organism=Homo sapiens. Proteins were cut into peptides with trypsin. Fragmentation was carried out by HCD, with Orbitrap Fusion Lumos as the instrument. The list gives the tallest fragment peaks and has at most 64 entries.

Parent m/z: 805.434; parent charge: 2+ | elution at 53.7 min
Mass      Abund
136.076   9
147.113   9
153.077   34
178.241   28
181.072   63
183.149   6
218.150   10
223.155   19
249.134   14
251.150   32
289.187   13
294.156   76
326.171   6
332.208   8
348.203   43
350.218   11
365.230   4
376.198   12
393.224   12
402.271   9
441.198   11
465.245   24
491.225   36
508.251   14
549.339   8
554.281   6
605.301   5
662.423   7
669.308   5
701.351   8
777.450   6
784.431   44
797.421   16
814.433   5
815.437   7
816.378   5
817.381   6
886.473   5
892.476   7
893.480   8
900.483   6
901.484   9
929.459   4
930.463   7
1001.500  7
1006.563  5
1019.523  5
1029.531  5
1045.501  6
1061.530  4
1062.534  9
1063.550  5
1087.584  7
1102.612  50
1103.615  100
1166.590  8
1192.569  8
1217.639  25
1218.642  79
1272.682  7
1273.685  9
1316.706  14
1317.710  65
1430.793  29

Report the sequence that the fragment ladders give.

From precursor m/z 805.434 and charge 2+, the neutral mass comes to 1608.853 Da.

Take water plus a proton (19.018) as the start and read the y series from the C-terminus:
y1 147.113: +128.095 = K
y2 218.150: +71.037 = A
y3 289.187: +71.037 = A
y4 402.271: +113.084 = L/I
y5 549.339: +147.068 = F
y6 662.423: +113.084 = L/I
y7 777.450: +115.027 = D
y8 892.476: +115.026 = D
y10 1102.612: +210.136 = perhaps L/I + P (order unknown)
y11 1217.639: +115.027 = D
y12 1316.706: +99.067 = V
Delta mass, final y ion to intact peptide (MH+): 293.15 = perhaps H + R (order unknown)

For the b series, read from the N-terminus and start from a proton (1.007):
b1 181.072: +180.065 = H with the terminal +43.01
b2 294.156: +113.084 = L/I
b3 393.224: +99.068 = V
b4 508.251: +115.027 = D
b5 605.301: +97.050 = P
b 1061.530: +456.229 = a stretch that the mass alone does not identify

b 605.301 plus y 892.476 differs from the neutral mass plus two protons by 113.09 = L/I

The peptide that matches is (carb)-HLVDPIDDLFLAAK, with a calculated mass of 1608.851 Da. The masses do not tell L from I, so that choice is not read from the ladders.

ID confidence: very likely
Fragment ions:
147.113,y1
153.077,a1
181.072,b1
218.150,y2
289.187,y3
294.156,b2
326.171,int(DPI)
365.230,a3
393.224,b3
402.271,y4
441.198,int(DPID)
508.251,b4
549.339,y5
554.281,int(PIDDL)
605.301,b5
662.423,y6
701.351,int(PIDDLF)
777.450,y7
892.476,y8
893.480,y8 13C
1061.530,b9
1102.612,y10
1217.639,y11
1316.706,y12